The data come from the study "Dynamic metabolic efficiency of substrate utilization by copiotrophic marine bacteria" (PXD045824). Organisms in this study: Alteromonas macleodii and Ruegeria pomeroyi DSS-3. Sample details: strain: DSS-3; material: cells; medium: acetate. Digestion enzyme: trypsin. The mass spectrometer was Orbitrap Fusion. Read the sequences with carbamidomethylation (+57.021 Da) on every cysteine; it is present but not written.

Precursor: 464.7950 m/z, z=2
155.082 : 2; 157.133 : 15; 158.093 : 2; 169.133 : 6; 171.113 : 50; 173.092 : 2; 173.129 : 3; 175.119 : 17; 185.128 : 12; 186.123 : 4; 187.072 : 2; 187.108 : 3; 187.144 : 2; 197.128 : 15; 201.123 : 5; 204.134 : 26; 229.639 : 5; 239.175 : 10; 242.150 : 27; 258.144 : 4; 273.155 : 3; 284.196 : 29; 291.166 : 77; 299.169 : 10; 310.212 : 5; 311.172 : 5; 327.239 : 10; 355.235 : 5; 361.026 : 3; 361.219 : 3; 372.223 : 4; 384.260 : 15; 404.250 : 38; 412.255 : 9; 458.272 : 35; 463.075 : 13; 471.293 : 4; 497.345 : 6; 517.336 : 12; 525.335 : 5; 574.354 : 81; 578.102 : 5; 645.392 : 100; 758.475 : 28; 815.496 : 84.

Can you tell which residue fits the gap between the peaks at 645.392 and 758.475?
Spacing 113.083 -> leucine or isoleucine (L/I), residue mass 113.084.

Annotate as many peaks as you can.
y2 (204.134); y3 (291.166); y4 (404.250); y5 (517.336); y6 (574.354); y7 (645.392); y8 (758.475); y9 (815.496); b2 (171.113); b3 (284.196); b4 (355.235); b5 (412.255); b6 (525.335); y2-H2O (186.123); y2-NH3 (187.108); y3-H2O (273.155); a4 (327.239); a5 (384.260); a6 (497.345); internal LA-CO (157.133); internal LS-CO (173.129); internal LA (185.128); internal LS (201.123); internal GLA (242.150); internal LSG (258.144); internal GLAG (299.169)

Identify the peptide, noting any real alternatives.
LGLAGLLSGK
P(correct): 99%